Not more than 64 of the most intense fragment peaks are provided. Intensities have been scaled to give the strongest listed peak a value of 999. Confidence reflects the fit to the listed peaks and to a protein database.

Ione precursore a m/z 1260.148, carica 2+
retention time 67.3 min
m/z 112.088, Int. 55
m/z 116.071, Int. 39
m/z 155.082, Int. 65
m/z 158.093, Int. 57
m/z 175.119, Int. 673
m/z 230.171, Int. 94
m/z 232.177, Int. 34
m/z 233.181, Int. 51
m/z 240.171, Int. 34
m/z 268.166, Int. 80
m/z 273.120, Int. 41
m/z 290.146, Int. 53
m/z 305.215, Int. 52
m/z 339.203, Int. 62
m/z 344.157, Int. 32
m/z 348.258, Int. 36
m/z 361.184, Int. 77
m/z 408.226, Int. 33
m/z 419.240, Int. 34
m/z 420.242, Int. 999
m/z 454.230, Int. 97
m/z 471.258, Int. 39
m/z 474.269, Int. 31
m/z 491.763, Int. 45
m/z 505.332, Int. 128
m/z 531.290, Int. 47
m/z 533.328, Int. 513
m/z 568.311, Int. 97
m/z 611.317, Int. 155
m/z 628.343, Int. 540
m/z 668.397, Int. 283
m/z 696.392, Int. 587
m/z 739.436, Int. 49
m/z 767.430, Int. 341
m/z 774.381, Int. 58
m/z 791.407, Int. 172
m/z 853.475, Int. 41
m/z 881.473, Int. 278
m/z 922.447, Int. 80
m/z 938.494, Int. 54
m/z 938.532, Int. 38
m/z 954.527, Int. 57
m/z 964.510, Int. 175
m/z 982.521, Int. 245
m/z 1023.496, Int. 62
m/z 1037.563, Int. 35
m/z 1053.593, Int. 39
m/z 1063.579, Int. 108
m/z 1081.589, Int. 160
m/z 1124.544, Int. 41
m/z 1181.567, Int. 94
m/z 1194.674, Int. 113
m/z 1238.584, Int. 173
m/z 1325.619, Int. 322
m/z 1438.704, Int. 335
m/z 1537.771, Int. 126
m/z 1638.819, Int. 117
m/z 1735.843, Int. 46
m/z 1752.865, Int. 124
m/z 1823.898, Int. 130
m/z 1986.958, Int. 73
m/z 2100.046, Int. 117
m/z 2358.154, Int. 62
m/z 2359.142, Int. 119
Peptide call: [TMTpro]-DLYANTVLSGGTTMYPGIADR
Reliability: 50%
Could also be: [TMTpro]-DLYANTVLSGGTTMYPGLADR [50%]
Measured neutral mass: 2518.281 Da
Annotated peaks for the leading candidate: y1 = 175.119 | y2 = 290.146 | y3 = 361.184 | y4 = 474.269 | y5 = 531.290 | y6 = 628.343 | y7 = 791.407 | y8 = 922.447 | y9 = 1023.496 | y10 = 1124.544 | y11 = 1181.567 | y12 = 1238.584 | y13 = 1325.619 | y14 = 1438.704 | y15 = 1537.771 | y16 = 1638.819 | y17 = 1752.865 | y18 = 1823.898 | y19 = 1986.958 | y20 = 2100.046 | b1 = 420.242 | b2 = 533.328 | b3 = 696.392 | b4 = 767.430 | b5 = 881.473 | b6 = 982.521 | b7 = 1081.589 | b8 = 1194.674 | y1-NH3 = 158.093 | y2-NH3 = 273.120 | y3-NH3 = 344.157 | y6-NH3 = 611.317 | y7-NH3 = 774.381 | y17-NH3 = 1735.843 | b6-H2O = 964.510 | b7-H2O = 1063.579 | a2 = 505.332 | a3 = 668.397 | a4 = 739.436 | a5 = 853.475 | a6 = 954.527 | a7 = 1053.593 | internal PG = 155.082 | internal PGI = 268.166 | internal PGIA = 339.203 | internal PGIAD = 454.230 | Imm-R-NH3 = 112.088 | tag ion = 305.215

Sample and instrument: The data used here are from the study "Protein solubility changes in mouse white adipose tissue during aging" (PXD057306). Taxonomy: Mus musculus. Protein cleavage by trypsin. Setup: Q Exactive HF, HCD.